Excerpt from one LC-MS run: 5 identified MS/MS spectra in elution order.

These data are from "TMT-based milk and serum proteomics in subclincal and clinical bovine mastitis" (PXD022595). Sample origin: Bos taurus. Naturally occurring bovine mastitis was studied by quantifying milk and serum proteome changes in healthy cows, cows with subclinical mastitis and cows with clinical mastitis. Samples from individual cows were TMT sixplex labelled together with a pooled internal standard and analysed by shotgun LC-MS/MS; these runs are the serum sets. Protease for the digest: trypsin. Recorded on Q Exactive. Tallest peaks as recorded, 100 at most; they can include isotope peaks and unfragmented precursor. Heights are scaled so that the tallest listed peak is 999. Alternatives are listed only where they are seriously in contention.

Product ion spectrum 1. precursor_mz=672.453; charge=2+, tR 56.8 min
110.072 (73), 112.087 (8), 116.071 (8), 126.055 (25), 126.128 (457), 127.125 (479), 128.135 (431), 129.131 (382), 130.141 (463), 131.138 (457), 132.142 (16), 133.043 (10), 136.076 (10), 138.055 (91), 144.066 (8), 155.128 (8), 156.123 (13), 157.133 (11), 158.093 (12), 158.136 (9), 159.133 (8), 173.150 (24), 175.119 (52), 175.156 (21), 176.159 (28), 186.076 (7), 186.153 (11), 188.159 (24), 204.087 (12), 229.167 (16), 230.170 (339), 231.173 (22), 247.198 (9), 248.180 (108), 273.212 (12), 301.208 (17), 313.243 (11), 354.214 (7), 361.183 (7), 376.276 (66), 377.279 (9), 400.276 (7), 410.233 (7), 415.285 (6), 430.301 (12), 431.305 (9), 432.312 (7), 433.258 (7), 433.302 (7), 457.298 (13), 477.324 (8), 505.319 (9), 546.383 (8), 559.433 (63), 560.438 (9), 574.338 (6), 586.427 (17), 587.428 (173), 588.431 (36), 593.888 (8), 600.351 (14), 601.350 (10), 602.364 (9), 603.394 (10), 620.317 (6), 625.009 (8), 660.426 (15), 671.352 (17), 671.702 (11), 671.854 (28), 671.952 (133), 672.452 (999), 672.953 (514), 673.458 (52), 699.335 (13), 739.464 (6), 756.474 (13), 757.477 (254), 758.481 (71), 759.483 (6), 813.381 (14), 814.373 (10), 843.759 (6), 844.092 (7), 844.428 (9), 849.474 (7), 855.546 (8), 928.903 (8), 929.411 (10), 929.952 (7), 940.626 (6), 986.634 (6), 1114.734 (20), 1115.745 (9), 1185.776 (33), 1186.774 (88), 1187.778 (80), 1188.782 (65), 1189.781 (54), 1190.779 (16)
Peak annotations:
- y1 +K[TMT6plex], 376.28
- y3 +GL, 546.38
- y5 +GG, 660.43
- y6 +P, 757.48
- b1 +[TMT6plex]-K[TMT6plex], 587.43
- b5, 855.55
- a1, 559.43
- precursor 2+, 672.45
- cleaved tag, 230.17
- tag reporter, 126.13
- tag reporter, 127.13
- tag reporter, 128.14
- tag reporter, 129.13
- tag reporter, 130.14
- tag reporter, 131.14
- tag reporter isotope, 132.14
- cleaved tag isotope, 231.17
- y1 isotope, 377.28
- a1 isotope, 560.44
- b1 isotope, 588.43
- precursor 2+ isotope, 672.95
- precursor 2+ 2nd isotope, 673.46
- y6 isotope, 758.48
- y6 2nd isotope, 759.48
Best hit: [TMT6plex]-K[TMT6plex]PGGGLK[TMT6plex]
Match confidence: very strong, 99%
Other candidates: -
PTMs: a TMT 6/10/11-plex tag on the N-terminus, a TMT 6/10/11-plex tag on K1 and a TMT 6/10/11-plex tag on K7 | Calculated mass: 1342.8905 Da | Matched intensity: 78% | Bonds covered: 5 of 6 | Source protein: Inter-alpha-trypsin inhibitor heavy chain H4 (ITIH4, Q3T052) | Residues: 637-643 | Measured neutral mass: 1342.891 Da

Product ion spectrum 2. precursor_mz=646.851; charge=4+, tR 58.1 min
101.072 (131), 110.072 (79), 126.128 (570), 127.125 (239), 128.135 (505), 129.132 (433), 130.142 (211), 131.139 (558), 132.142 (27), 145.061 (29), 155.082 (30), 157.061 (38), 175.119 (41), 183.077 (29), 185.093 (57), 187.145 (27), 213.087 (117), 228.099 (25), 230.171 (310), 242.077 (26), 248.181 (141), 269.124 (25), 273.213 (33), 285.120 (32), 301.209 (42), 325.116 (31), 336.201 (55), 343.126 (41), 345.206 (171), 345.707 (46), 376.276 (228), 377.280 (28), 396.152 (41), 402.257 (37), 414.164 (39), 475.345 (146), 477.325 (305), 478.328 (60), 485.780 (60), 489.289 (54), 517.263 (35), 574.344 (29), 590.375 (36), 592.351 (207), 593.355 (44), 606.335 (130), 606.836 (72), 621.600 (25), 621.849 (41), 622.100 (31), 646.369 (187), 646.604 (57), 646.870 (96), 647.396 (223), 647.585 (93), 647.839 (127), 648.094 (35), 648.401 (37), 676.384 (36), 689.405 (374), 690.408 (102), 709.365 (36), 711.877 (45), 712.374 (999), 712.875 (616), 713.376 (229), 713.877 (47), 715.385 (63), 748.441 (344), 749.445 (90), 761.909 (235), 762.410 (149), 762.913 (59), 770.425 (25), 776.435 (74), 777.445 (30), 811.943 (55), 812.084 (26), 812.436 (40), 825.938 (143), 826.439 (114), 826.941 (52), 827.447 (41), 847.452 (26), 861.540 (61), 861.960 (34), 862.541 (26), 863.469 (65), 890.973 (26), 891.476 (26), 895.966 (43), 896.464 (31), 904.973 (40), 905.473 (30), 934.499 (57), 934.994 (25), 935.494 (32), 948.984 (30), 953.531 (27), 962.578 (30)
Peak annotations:
- y1 +K[TMT6plex], 376.28
- y2 +T, 477.33
- y3 +D, 592.35
- y4 +P, 689.41
- y4 2+, 345.21
- y5 +S, 776.44
- y6 +S, 863.47
- y7 +A, 934.50
- b1 +[TMT6plex]-A, 301.21
- b2 +T, 402.26
- b3 +S, 489.29
- b5 +PE, 715.39
- b7 2+ +VR, 485.78
- b10 2+ +PGS, 606.34
- b12 2+ +PD, 712.37
- b13 2+ +V, 761.91
- b14 2+ +Q, 825.94
- b16 2+ +AS, 904.97
- y3-H2O, 574.34
- y4-H2O 2+, 336.20
- b7-NH3, 953.53
- b16-H2O 2+, 895.97
- a1, 273.21
- internal GS, 145.06
- internal PG, 155.08
- internal SP, 185.09
- internal PD, 213.09
- imm(Q), 101.07
- cleaved tag, 230.17
- tag reporter, 126.13
- tag reporter, 127.13
- tag reporter, 128.14
- tag reporter, 129.13
- tag reporter, 130.14
- tag reporter, 131.14
- tag reporter isotope, 132.14
- y4 2+ isotope, 345.71
- y1 isotope, 377.28
- y2 isotope, 478.33
- y3 isotope, 593.36
- b10 2+ isotope, 606.84
- y4 isotope, 690.41
- b12 2+ isotope, 712.88
- b12 2+ 2nd isotope, 713.38
- b12 2+ 3rd isotope, 713.88
- b13 2+ isotope, 762.41
- b13 2+ 2nd isotope, 762.91
- y5 isotope, 777.45
- b14 2+ isotope, 826.44
- b14 2+ 2nd isotope, 826.94
- b14 2+ 3rd isotope, 827.45
- b16-H2O 2+ isotope, 896.46
- b16 2+ isotope, 905.47
Best hit: [TMT6plex]-ATSPEVRPGSPDVQASSPDTK[TMT6plex]
Match confidence: very strong, 99%
Other candidates: -
PTMs: a TMT 6/10/11-plex tag on the N-terminus and a TMT 6/10/11-plex tag on K21 | Calculated mass: 2583.3546 Da | Matched intensity: 75% | Bonds covered: 15 of 20 | Source protein: Peptidoglycan recognition protein 1 (PGLYRP2, E1BH94) | Residues: 203-223 | Measured neutral mass: 2583.375 Da

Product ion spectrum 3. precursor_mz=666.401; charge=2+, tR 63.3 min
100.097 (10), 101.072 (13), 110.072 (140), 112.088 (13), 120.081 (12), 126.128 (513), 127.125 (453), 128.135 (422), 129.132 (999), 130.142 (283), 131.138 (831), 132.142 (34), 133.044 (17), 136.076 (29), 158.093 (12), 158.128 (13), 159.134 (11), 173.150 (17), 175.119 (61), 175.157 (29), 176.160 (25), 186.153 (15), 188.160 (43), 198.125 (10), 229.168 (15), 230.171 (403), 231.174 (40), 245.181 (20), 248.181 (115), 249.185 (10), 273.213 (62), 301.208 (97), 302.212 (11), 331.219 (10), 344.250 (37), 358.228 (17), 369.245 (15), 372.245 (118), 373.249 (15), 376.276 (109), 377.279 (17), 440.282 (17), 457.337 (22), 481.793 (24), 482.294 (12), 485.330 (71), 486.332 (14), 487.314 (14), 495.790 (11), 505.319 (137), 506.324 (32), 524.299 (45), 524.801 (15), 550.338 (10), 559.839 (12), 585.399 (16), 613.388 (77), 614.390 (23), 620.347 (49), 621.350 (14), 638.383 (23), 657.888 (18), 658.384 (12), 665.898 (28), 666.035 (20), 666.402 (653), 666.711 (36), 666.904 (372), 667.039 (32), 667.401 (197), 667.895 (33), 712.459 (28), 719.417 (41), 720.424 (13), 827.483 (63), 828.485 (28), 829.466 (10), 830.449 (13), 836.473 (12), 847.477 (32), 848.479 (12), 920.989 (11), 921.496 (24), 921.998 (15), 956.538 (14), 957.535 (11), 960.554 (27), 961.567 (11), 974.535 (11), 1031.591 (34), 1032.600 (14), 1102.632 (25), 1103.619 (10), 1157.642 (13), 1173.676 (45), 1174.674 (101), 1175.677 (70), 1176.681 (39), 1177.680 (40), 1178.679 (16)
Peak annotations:
- y1 +K[TMT6plex], 376.28
- y2 +E, 505.32
- y3 +D, 620.35
- y4 +V, 719.42
- y5 +Q, 847.48
- y6 +L, 960.55
- y7 +A, 1031.59
- b1 +[TMT6plex]-A, 301.21
- b2 +A, 372.25
- b3 +L, 485.33
- b4 +Q, 613.39
- b5 +V, 712.46
- b6 +D, 827.48
- y2-H2O, 487.31
- y5-H2O, 829.47
- y5-NH3, 830.45
- a1, 273.21
- a2, 344.25
- a3, 457.34
- precursor-NH3 2+, 657.89
- precursor 2+, 666.40
- imm(Q), 101.07
- cleaved tag, 230.17
- tag reporter, 126.13
- tag reporter, 127.13
- tag reporter, 128.14
- tag reporter, 129.13
- tag reporter, 130.14
- tag reporter, 131.14
- tag reporter isotope, 132.14
- cleaved tag isotope, 231.17
- b1 isotope, 302.21
- b2 isotope, 373.25
- y1 isotope, 377.28
- b3 isotope, 486.33
- y2 isotope, 506.32
- b4 isotope, 614.39
- y3 isotope, 621.35
- precursor-NH3 2+ isotope, 658.38
- precursor 2+ isotope, 666.90
- precursor 2+ 2nd isotope, 667.40
- y4 isotope, 720.42
- b6 isotope, 828.49
- y5 isotope, 848.48
- y7 isotope, 1032.60
Best hit: [TMT6plex]-AALQVDEK[TMT6plex]
Match confidence: very strong, 99%
Other candidates: -
PTMs: a TMT 6/10/11-plex tag on the N-terminus and a TMT 6/10/11-plex tag on K8 | Calculated mass: 1330.7862 Da | Matched intensity: 82% | Bonds covered: 7 of 7 | Source protein: Corticosteroid-binding globulin (SERPINA6, E1BF81) | Residues: 348-355 | Measured neutral mass: 1330.787 Da

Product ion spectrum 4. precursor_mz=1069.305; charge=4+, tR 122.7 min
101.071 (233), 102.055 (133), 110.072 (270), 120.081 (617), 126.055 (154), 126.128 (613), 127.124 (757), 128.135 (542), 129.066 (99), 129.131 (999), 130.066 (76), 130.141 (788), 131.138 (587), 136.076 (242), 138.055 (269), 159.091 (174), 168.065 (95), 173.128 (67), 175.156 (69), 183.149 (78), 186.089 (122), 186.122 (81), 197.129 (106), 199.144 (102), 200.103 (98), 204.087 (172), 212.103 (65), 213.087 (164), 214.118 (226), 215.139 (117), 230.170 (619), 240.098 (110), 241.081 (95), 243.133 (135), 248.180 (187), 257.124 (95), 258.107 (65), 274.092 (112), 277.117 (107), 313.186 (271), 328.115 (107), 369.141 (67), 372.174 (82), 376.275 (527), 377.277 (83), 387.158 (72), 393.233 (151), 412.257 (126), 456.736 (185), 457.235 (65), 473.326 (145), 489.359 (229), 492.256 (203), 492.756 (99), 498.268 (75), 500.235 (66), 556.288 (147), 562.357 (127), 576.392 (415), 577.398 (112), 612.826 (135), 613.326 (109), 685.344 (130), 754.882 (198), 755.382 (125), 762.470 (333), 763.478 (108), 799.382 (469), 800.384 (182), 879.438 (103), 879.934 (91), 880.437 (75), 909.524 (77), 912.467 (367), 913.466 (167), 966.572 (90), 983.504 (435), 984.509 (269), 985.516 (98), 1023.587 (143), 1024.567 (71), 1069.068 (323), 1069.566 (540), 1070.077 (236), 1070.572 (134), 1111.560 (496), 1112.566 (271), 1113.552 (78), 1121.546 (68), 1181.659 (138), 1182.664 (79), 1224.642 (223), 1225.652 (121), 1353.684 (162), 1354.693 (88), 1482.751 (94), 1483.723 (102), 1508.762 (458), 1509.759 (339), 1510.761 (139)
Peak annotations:
- y1 +K[TMT6plex], 376.28
- y2 +L, 489.36
- y3 +S, 576.39
- y4 +W, 762.47
- y5 +F, 909.52
- y6 +G, 966.57
- y7 +G, 1023.59
- y9 +GT, 1181.66
- y12 +PDD, 1508.76
- y12 2+, 754.88
- b1 +[TMT6plex]-Y, 393.23
- b2 +Y, 556.29
- b3 +E, 685.34
- b4 +N, 799.38
- b5 +L, 912.47
- b6 +A, 983.50
- b7 +Q, 1111.56
- b8 +L, 1224.64
- b9 +E, 1353.68
- b10 +E, 1482.75
- internal AG, 129.07
- internal GQ, 186.09
- internal VN-CO, 186.12
- internal VV, 199.14
- internal AQ, 200.10
- internal PD, 213.09
- internal VN, 214.12
- internal LE-CO, 215.14
- internal EQ-H2O, 240.10
- internal LE, 243.13
- internal AGQ, 257.12
- internal EQ, 258.11
- internal FE, 277.12
- internal LAQ, 313.19
- internal PDD, 328.12
- internal LEE, 372.17
- internal VNVV, 412.26
- internal QLEE, 500.24
- imm(Q), 101.07
- imm(E), 102.06
- imm(F), 120.08
- imm(Y), 136.08
- imm(W), 159.09
- cleaved tag, 230.17
- tag reporter, 126.13
- tag reporter, 127.12
- tag reporter, 128.14
- tag reporter, 129.13
- tag reporter, 130.14
- tag reporter, 131.14
- y1 isotope, 377.28
- y3 isotope, 577.40
- y12 2+ isotope, 755.38
- y4 isotope, 763.48
- b4 isotope, 800.38
- b5 isotope, 913.47
- b6 isotope, 984.51
- b6 2nd isotope, 985.52
- b7 isotope, 1112.57
- y9 isotope, 1182.66
- b8 isotope, 1225.65
- b9 isotope, 1354.69
- y12 isotope, 1509.76
- y12 2nd isotope, 1510.76
Best hit: [TMT6plex]-YYENLAQLEEQFEAGQVNVVVIPDDGTGGFWSLK[TMT6plex]
Match confidence: very strong, 99%
Other candidates: -
PTMs: a TMT 6/10/11-plex tag on the N-terminus and a TMT 6/10/11-plex tag on K34 | Calculated mass: 4273.1625 Da | Matched intensity: 76% | Bonds covered: 19 of 33 | Measured neutral mass: 4273.191 Da

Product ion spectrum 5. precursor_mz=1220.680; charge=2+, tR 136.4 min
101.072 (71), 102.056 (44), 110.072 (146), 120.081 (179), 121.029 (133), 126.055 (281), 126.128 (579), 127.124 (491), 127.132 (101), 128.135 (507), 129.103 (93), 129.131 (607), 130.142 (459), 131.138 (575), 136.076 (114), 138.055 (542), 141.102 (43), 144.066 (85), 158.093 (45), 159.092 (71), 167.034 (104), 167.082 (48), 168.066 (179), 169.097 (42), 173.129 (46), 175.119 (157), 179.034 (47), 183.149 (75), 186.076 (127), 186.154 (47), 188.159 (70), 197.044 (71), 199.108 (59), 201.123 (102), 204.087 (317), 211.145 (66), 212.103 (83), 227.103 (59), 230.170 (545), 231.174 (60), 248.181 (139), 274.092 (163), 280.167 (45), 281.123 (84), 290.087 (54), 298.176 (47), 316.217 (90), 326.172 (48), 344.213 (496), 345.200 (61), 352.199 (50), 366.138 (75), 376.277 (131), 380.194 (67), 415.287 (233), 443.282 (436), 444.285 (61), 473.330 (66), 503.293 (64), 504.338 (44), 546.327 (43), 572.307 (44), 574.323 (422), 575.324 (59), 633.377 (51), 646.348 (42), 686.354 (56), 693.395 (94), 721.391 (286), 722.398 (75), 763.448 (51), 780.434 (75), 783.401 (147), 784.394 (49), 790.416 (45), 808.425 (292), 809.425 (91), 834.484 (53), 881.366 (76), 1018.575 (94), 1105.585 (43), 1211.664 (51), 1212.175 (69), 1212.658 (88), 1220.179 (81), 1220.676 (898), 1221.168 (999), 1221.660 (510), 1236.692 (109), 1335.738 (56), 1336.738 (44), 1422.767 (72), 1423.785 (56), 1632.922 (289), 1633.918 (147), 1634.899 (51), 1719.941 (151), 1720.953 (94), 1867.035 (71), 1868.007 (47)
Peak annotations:
- y1 +R, 175.12
- y5, 503.29
- y7 +FL, 763.45
- y8 +A, 834.48
- y12, 1236.69
- y13 +V, 1335.74
- y14 +S, 1422.77
- y16 +PL, 1632.92
- y17 +S, 1719.94
- y18 +F, 1867.04
- b1 +[TMT6plex]-N, 344.21
- b2 +V, 443.28
- b3 +M, 574.32
- b4 +F, 721.39
- b5 +S, 808.43
- b7 +PL, 1018.58
- b8 +S, 1105.59
- y1-NH3, 158.09
- b5-H2O, 790.42
- a1, 316.22
- a2, 415.29
- a3, 546.33
- a4, 693.40
- precursor-H2O 2+, 1211.66
- precursor 2+, 1220.68
- internal LS-CO, 173.13
- internal PL-CO, 183.15
- internal LS, 201.12
- internal PL, 211.15
- internal SPL-H2O, 280.17
- internal SPL, 298.18
- imm(F), 120.08
- cleaved tag, 230.17
- tag reporter, 126.13
- tag reporter, 127.12
- tag reporter, 127.13
- tag reporter, 128.14
- tag reporter, 129.13
- tag reporter, 130.14
- tag reporter, 131.14
- cleaved tag isotope, 231.17
- b2 isotope, 444.29
- b3 isotope, 575.32
- b4 isotope, 722.40
- b5 isotope, 809.43
- precursor-H2O 2+ isotope, 1212.18
- precursor 2+ isotope, 1221.17
- precursor 2+ 2nd isotope, 1221.66
- y13 isotope, 1336.74
- y16 isotope, 1633.92
- y17 isotope, 1720.95
Best hit: [TMT6plex]-NVMFSPLSVSMALAFLSLGAR
Match confidence: strong, 90%
Other candidates: -
PTMs: a TMT 6/10/11-plex tag on the N-terminus | Calculated mass: 2439.3221 Da | Matched intensity: 70% | Bonds covered: 12 of 20 | Measured neutral mass: 2439.345 Da